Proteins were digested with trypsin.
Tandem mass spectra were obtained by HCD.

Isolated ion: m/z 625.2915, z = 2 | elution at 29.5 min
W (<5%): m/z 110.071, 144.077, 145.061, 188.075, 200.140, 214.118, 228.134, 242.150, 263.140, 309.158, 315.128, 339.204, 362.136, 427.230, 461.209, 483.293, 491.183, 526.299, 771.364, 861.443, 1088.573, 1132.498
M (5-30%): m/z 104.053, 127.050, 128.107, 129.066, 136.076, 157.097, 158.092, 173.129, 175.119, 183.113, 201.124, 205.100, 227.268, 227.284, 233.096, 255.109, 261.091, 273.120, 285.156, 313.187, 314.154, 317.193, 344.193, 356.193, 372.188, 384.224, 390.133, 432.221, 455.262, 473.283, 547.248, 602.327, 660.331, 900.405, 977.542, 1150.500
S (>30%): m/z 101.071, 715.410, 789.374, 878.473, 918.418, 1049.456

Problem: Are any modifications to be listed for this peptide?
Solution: Modifications to report: none.

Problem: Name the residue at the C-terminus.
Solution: It is arginine (R).

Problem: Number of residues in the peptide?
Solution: The peptide has 11 residues.

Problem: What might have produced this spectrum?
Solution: VTMEELDDAAR
Match confidence: confident
Not ruled out: none in contention

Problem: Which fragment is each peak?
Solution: 918.418 y8; 1049.456 y9; 789.374 y7; 660.331 y6; 173.129 a2; 104.053 imm. M; 317.193 y3; 432.221 y4; 201.124 b2; 547.248 y5; 175.119 y1; 233.096 int. TM; 900.405 y8-H2O; 205.100 int. TM-CO; 1150.500 y10; 183.113 b2-H2O; 261.091 int. ME; 314.154 b3-H2O; 390.133 int. MEE; 158.092 y1-NH3; 1132.498 y10-H2O; 771.364 y7-H2O; 362.136 int. TME; 491.183 int. TMEE; 461.209 b4
Probably mixed in: GSQVYIEGQLR, 2+, precursor 625.33. Ions: 145.061 b2; 273.120 b3; 372.188 b4; 473.283 y4; 602.327 y5; 715.410 y6; 878.473 y7; 977.542 y8